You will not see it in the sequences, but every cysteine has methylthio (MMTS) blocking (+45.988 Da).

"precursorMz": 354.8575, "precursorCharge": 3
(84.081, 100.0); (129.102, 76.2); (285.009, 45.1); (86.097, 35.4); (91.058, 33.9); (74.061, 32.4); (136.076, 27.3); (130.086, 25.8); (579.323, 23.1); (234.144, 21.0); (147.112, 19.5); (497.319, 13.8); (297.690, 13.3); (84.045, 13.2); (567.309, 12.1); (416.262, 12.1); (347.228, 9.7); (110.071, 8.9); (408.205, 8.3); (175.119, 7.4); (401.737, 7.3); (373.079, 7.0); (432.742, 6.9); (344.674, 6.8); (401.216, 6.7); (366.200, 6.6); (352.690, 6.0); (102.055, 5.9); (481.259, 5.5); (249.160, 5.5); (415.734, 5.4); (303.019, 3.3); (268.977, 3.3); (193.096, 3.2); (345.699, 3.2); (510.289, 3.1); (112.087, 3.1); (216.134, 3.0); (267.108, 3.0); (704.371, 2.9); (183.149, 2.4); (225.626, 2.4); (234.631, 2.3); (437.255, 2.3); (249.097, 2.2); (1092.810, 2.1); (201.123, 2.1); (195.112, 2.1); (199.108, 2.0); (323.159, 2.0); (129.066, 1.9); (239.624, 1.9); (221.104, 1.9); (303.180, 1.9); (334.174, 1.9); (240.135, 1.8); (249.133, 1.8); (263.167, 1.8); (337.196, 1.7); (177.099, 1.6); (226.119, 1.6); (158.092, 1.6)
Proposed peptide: TKEHGYLSK
Confidence: 99%
Modified residues: none
Calculated monoisotopic mass: 1061.5506 Da
Mass error: +0.1 ppm
Explained intensity: 62%
From protein: Uncharacterized protein YGR130C (YGR130C, P53278)
Taxon: Saccharomyces cerevisiae
Residues whose order the peaks leave open: K2-E3
Fragment assignments: 74.061 -> y(1)^2, 84.045 -> Imm-E-H2O, 84.081 -> Imm-K-NH3, 86.097 -> Imm-L/I, 102.055 -> Imm-E, 110.071 -> Imm-H, 129.102 -> y(1)-H2O, 130.086 -> y(1)-NH3, 136.076 -> Imm-Y, 147.112 -> y(1), 216.134 -> y(2)-H2O, 234.144 -> y(2), 239.624 -> b(4)-H2O^2, 334.174 -> internal GYL, 347.228 -> y(3), 352.690 -> y(6)^2, 408.205 -> y(7)-H2O^2, 481.259 -> y(8)^2, 510.289 -> y(4), 567.309 -> y(5), 704.371 -> y(6)

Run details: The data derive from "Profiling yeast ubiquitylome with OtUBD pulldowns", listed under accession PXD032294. Organism of origin: Saccharomyces cerevisiae. Recorded for this sample: material: whole cell lysate, affinity pulldown eluate; medium: YPD; time: mid-exponential phase. Digestion was done with trypsin. Spectrometer: Q Exactive.